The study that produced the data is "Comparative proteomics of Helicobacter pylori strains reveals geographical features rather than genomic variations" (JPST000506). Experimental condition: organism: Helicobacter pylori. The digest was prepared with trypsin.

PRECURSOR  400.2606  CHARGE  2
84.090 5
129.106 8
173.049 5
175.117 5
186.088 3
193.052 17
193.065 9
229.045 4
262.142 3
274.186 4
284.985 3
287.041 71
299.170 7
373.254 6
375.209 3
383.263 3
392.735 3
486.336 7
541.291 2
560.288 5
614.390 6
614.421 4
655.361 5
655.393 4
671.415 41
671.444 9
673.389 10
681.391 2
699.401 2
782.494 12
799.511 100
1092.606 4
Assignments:
mz,ion
175.117,y1
274.186,y2
373.254,y3
486.336,y4
614.390,y5
671.415,y6
799.511,prec
Proposed peptides:
1. KGQIVVR | confident, 99%
Mods: none
Calculated monoisotopic mass: 798.5076 Da
Precursor error: -1.2 ppm
Backbone bonds with an ion: 6 of 6
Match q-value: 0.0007
Organism: Helicobacter pylori
Stretches of unproven order: none